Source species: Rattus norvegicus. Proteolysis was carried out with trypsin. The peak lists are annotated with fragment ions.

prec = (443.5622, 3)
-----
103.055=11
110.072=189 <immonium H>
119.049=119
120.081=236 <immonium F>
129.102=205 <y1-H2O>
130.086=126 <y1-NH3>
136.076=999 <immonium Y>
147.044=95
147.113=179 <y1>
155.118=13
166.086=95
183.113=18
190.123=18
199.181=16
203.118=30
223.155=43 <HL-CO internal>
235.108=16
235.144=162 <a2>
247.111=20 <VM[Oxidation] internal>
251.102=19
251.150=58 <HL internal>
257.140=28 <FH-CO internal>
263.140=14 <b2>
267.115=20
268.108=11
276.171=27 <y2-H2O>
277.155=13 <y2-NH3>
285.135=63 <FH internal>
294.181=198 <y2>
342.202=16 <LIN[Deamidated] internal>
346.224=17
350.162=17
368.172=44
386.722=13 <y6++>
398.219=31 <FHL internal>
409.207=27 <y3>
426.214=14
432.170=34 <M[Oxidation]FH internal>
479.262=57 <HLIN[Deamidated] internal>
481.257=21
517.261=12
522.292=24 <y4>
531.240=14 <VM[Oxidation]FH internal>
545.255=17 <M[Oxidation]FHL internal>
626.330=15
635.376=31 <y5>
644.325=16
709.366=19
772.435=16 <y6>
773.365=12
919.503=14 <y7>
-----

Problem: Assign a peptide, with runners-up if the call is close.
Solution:
1. YVM[Oxidation]FHLIN[Deamidated]FK [99%]

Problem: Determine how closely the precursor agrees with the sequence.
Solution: Error +1.0 ppm vs. calculated m/z 443.5618.